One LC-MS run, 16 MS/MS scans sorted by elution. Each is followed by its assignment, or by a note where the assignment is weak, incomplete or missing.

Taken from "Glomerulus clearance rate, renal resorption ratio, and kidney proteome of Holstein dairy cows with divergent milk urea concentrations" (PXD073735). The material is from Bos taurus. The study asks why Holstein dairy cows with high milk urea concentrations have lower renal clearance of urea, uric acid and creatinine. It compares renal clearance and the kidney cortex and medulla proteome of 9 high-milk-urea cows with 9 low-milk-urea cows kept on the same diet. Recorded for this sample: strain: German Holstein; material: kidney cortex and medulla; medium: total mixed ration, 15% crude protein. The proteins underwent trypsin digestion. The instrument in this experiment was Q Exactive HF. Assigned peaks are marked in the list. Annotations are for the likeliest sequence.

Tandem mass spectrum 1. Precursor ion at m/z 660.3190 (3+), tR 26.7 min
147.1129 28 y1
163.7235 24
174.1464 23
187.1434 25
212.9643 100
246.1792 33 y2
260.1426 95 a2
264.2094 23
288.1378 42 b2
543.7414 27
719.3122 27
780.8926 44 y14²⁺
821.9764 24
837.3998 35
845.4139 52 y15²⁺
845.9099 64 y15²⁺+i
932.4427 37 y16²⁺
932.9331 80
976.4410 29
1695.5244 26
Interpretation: LC[Propionamide]EVEEGDKEDVDKAVK with an M+2 precursor (0.90)
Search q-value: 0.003; Order taken from the database: V4-A15

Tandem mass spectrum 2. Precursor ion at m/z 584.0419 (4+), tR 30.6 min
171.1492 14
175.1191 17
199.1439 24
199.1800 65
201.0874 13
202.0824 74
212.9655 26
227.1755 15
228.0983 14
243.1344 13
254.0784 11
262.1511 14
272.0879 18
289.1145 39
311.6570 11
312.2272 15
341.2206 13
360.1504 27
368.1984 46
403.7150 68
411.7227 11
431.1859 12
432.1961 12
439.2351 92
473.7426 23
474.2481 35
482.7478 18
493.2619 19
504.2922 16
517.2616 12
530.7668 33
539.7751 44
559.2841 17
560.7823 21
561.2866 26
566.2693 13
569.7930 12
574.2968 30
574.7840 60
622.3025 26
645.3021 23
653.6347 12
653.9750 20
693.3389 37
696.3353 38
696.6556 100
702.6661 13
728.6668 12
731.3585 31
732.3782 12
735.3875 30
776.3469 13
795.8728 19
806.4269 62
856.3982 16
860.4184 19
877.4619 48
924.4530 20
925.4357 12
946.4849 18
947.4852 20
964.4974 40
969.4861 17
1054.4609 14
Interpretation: unknown

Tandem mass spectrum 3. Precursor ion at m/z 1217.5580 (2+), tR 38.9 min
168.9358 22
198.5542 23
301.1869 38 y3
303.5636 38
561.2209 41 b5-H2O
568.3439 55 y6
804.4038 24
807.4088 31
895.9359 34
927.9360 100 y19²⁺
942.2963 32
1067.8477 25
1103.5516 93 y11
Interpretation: EQGYTPSGPGNQNPAGM[Oxidation]YPVAGPK with an M+1 precursor (0.50)

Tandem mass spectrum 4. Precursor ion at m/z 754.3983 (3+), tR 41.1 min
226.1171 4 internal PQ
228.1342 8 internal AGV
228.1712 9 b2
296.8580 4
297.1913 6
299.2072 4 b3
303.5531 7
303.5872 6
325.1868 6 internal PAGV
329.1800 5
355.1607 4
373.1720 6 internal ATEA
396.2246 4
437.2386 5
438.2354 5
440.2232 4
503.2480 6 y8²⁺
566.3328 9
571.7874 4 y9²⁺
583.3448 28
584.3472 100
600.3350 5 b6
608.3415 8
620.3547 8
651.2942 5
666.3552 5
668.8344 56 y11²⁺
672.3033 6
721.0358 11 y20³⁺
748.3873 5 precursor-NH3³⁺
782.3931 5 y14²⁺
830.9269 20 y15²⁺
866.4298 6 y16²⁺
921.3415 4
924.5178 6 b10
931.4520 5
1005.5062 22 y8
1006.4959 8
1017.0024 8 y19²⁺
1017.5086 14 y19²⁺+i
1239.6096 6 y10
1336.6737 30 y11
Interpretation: VKATEAPAGVPPHPQDLEFTR with an M+1 precursor (0.90)
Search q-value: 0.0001; Order taken from the database: T4-E5, A8-V10, P14-R21

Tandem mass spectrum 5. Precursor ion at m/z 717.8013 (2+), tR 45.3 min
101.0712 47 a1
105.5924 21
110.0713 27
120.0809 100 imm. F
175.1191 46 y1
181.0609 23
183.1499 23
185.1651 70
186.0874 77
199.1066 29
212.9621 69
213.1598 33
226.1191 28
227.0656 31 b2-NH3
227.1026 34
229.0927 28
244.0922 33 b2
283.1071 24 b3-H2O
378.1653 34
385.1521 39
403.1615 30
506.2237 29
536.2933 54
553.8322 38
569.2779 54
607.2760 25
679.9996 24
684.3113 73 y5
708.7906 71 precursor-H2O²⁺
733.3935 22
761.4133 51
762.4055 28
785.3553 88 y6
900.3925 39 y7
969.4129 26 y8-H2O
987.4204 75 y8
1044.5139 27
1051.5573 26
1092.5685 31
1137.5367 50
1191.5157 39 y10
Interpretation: QDGFSDTGAYW[Dioxidation]R (0.85)
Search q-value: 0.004; Order taken from the database: Q1-D2, G3-F4, G8-W11

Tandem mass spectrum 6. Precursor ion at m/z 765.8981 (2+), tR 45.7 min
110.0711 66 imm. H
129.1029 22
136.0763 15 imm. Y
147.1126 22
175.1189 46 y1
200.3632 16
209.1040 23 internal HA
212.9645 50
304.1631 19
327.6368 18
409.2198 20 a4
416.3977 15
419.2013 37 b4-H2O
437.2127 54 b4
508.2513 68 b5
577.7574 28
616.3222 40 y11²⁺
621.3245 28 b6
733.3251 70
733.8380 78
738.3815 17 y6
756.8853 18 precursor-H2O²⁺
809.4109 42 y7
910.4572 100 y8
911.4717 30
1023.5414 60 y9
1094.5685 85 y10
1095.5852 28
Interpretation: [Formyl]-AVTHALTATTPYTR (0.85)
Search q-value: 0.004; Order taken from the database: A1-T3, T9-T13

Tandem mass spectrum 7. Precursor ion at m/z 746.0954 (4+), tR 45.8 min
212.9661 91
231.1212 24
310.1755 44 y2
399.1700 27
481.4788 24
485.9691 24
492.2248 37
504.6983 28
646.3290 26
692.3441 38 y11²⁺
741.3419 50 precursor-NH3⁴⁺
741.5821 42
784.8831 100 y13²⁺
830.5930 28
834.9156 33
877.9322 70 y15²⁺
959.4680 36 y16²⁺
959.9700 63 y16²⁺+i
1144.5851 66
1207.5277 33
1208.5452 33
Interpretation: EDKHFGC[Propionamide]SSYSVANNEKEIM[Oxidation]AEIYK with an M+2 precursor (0.60)

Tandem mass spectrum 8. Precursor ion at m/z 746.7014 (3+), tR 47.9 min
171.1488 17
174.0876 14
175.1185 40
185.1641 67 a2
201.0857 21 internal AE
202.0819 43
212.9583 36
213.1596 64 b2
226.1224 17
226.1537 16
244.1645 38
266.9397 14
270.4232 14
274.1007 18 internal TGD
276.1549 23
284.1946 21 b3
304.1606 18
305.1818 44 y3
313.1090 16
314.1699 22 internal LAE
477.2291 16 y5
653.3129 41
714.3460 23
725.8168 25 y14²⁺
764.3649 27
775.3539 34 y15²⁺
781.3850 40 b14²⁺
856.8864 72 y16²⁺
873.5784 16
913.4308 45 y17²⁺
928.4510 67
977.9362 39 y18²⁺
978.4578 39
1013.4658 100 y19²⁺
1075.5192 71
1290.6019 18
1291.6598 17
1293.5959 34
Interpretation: VLAELYVSDREGNDVTGDGTK (0.90)
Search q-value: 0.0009; Order taken from the database: V1-L2, S8-D14, V15-T16, G17-D18, G19-K21

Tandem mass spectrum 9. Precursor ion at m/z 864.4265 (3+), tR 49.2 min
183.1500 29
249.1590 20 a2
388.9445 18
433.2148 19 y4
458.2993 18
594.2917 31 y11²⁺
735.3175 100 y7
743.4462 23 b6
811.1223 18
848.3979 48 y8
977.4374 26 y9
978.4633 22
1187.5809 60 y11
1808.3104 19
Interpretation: YIKQPLPDESGSSPLELGAC[Propionamide]NGSR with an M+2 precursor (0.90)
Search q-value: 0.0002; Order taken from the database: Y1-L6, P7-S13, P14-L15, G18-C20, N21-R24

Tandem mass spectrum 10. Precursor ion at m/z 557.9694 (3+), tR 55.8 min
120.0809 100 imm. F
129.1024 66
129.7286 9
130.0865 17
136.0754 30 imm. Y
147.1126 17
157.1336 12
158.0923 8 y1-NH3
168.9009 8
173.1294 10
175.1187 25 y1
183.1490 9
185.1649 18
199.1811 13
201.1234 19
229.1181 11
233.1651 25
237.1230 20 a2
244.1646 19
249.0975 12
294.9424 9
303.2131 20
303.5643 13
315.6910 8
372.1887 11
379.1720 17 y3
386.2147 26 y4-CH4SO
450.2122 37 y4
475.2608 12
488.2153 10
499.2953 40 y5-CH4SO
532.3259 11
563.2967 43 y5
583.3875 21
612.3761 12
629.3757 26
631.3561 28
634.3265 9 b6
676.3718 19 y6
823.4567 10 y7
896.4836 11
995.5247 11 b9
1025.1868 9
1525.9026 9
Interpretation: TYKPGSLTFLLAM[Oxidation]GR with an M+1 precursor (0.99)
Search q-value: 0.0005; Order taken from the database: T1-S6, L7-T8, M13-G14

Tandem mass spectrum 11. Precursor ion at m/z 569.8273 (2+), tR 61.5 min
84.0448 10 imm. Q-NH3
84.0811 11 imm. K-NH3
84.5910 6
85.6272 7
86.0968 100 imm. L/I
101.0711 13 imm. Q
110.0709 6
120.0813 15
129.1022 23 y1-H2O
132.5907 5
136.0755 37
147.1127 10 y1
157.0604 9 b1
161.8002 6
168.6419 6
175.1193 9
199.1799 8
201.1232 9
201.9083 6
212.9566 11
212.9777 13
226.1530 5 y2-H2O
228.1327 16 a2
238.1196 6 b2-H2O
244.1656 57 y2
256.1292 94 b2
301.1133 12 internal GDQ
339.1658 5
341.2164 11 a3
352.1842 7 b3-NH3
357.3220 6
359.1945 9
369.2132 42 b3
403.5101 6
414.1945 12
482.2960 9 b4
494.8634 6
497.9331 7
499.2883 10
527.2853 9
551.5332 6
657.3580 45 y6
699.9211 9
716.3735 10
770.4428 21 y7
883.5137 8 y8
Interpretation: [Formyl]-QVLLGDQIPK (0.90)
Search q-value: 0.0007; Order taken from the database: G5-I8

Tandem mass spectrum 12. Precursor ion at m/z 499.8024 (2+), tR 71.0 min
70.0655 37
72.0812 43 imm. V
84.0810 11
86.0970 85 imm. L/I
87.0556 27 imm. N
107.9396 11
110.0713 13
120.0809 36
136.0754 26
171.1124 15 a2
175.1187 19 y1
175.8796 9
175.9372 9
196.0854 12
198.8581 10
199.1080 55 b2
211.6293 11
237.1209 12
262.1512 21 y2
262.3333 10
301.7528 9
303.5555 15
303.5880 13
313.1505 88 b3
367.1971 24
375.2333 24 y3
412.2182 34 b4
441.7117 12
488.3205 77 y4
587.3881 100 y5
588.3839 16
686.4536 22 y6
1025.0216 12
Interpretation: [Formyl]-GLNVVLISR (0.85)
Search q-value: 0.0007; Order taken from the database: G1-L2

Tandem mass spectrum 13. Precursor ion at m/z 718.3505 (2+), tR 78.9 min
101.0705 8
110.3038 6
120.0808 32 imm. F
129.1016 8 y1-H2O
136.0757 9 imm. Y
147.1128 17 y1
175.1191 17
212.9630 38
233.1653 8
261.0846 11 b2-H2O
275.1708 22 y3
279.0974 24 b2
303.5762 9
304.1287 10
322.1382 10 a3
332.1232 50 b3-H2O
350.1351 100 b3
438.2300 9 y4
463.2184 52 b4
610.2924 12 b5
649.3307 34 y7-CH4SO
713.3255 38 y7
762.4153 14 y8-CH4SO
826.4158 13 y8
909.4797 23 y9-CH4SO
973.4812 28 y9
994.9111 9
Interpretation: [Formyl]-YSALFLGM[Oxidation]AYGAK (0.90)
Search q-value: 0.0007; Order taken from the database: Y1-S2, G7-A9, G11-A12

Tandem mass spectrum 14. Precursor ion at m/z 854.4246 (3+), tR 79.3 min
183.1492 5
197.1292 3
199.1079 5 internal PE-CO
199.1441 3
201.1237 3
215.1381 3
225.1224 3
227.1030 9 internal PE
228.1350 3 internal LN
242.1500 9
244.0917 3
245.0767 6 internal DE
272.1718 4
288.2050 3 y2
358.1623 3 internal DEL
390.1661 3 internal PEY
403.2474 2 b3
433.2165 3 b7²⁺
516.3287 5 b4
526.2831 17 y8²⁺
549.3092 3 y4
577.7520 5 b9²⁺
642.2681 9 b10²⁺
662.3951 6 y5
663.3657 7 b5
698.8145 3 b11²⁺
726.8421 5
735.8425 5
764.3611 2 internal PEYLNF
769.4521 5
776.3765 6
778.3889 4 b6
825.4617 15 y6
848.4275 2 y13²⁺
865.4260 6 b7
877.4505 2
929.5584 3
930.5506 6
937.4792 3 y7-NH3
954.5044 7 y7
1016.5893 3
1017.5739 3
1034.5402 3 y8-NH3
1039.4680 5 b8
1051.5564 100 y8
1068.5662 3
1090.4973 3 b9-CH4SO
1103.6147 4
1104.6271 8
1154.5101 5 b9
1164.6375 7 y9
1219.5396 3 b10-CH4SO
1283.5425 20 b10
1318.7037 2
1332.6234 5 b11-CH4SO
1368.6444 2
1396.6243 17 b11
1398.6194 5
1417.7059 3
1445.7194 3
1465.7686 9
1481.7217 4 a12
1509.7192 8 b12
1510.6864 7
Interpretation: RVFIM[Oxidation]DSC[Propionamide]DELIPEYLNFIR with an M+1 precursor (0.99)
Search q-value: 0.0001; Order taken from the database: R1-F3, N17-F18, I19-R20

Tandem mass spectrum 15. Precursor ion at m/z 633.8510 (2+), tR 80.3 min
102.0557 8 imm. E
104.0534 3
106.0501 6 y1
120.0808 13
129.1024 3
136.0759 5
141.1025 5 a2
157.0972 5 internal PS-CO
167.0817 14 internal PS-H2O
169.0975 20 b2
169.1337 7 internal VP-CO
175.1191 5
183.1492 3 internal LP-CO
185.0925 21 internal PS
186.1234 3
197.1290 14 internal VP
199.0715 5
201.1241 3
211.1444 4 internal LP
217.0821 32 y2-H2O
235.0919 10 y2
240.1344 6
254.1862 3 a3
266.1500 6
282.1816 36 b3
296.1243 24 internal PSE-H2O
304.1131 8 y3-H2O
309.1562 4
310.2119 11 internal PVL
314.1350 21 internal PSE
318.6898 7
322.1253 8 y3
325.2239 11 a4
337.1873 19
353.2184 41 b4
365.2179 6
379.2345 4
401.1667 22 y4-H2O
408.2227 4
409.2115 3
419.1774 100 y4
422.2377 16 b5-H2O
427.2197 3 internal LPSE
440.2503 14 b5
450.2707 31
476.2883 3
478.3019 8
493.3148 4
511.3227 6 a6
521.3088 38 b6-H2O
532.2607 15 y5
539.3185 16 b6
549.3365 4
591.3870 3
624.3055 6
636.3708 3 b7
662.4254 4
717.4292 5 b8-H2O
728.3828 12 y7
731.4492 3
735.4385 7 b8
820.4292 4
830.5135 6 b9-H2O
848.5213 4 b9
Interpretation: PALASVPVLPSES (0.99)
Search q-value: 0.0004; Order taken from the database: P1-A2

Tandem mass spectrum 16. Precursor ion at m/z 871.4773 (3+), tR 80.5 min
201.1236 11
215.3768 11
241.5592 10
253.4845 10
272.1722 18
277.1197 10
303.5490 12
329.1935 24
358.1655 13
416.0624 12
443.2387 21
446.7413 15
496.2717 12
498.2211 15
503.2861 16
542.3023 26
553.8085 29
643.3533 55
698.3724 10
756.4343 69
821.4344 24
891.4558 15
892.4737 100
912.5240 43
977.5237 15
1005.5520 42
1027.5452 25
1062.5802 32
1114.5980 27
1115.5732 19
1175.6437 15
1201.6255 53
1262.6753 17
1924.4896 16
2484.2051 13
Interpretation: no peptide assigned